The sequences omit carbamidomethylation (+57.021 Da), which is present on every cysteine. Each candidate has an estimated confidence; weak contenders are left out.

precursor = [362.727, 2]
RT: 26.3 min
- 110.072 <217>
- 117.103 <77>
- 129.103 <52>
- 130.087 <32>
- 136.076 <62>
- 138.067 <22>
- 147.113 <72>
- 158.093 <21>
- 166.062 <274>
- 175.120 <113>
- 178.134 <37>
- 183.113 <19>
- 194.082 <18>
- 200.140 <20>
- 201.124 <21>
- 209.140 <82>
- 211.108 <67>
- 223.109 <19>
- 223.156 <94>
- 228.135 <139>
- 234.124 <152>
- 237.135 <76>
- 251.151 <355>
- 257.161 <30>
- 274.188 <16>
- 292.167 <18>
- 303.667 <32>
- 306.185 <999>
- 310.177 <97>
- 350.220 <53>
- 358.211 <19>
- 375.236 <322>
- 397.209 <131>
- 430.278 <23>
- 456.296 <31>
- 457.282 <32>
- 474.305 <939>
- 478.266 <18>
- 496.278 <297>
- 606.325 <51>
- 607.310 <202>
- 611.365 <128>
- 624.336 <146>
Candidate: IHVTVR (0.50) or LHVTVR (0.50)
I/L variants: identical fragment masses.
Fragment ions (first sequence): 175.120: y1; 274.188: y2; 375.236: y3; 474.305: y4; 611.365: y5; 306.185: y5^2+; 251.151: b2; 350.220: b3; 158.093: y1-NH3; 257.161: y2-NH3; 358.211: y3-NH3; 456.296: y4-H2O; 457.282: y4-NH3; 223.156: a2; 183.113: VT-H2O internal; 201.124: VT internal; 209.140: HV-CO internal; 237.135: HV internal; 110.072: H immonium

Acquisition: Sample origin: Homo sapiens. Enzymatic digestion was performed using trypsin. MS2 fragmentation method: HCD.